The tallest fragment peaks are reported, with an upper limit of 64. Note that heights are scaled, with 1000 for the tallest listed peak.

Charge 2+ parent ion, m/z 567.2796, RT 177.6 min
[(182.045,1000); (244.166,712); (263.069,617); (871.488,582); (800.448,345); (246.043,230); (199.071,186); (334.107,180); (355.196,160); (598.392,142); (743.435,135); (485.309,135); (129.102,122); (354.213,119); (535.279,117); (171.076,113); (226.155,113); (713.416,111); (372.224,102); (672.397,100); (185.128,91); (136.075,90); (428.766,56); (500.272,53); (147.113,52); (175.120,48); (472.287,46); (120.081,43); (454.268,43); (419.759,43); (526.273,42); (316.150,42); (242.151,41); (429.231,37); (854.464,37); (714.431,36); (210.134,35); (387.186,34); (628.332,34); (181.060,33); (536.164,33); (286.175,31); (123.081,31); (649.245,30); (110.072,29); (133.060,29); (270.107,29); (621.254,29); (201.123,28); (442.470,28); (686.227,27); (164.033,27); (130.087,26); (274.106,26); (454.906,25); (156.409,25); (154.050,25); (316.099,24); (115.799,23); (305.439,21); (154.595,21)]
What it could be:
- DM(+15.99)ASDILQPK (confidence 99%)
Modified residues: oxidation on M2 | Molecular formula: C47H80N12O18S | Monoisotopic mass: 1132.5434 Da | Error: +1.1 ppm | From protein: Delta(3,5)-Delta(2,4)-dienoyl-CoA isomerase, mitochondrial (ECH1, Q13011) | Species: Homo sapiens
Peak assignments: [(147.113, "y1"), (244.166, "y2"), (372.224, "y3"), (485.309, "y4"), (598.392, "y5"), (713.416, "y6"), (800.448, "y7"), (871.488, "y8"), (263.069, "b2"), (334.107, "b3"), (536.164, "b5"), (649.245, "b6"), (129.102, "y1-18"), (130.087, "y1-17"), (226.155, "y2-18"), (354.213, "y3-18"), (355.196, "y3-17"), (854.464, "y8-17"), (199.071, "b2-64"), (270.107, "b3-64"), (316.099, "b3-18"), (621.254, "a6"), (535.279, "parent-64^2+"), (242.151, "int LQ"), (316.150, "int SDI"), (387.186, "int ASDI"), (429.231, "int SDIL")]

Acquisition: The sample under study is from Homo sapiens. Recorded for this sample: extract: multidrug inhibitor bead kinase enrichment; method: 2 m monolithic silica-C18 column, Q Exactive. Dissociation method: HCD.